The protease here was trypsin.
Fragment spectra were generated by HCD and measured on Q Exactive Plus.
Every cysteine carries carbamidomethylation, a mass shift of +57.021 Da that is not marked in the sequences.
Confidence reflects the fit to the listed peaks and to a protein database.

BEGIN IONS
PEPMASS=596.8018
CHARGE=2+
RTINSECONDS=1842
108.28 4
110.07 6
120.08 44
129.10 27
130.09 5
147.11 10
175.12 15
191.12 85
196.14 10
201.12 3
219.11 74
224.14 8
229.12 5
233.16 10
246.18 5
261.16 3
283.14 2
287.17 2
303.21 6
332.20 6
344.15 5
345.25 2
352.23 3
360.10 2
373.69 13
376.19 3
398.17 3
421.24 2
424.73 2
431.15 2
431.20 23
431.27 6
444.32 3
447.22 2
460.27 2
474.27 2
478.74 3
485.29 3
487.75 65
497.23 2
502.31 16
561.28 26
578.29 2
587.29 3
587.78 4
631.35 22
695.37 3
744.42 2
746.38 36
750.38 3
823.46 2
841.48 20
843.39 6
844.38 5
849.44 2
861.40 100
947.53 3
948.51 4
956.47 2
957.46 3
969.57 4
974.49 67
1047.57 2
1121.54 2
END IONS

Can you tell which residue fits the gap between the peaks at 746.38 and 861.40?
Subtraction gives 115.02, which matches the residue mass of aspartate (D) (115.03).

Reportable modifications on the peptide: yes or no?
Negative.

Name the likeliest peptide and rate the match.
1) AFIDDEAQKR - 99%

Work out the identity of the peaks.
861.40: y7; 191.12: a2; 219.11: b2; 974.49: y8; 487.75: y8²⁺; 120.08: imm(F); 746.38: y6; 561.28: y9²⁺; 431.20: y7²⁺; 631.35: y5; 502.31: y4; 175.12: y1; 373.69: y6²⁺; 233.16: int(FI-CO); 431.27: y3; 332.20: b3; 843.39: y7-H2O; 303.21: y2; 229.12: int(ID); 344.15: int(IDD); 844.38: y7-NH3; 201.12: int(ID-CO); 957.46: y8-NH3; 478.74: y8-H2O²⁺; 261.16: int(FI); 376.19: int(FID); 360.10: int(DDE); 447.22: b4

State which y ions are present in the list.
y1, y2, y3, y4, y5, y6, y7, y8 and y9.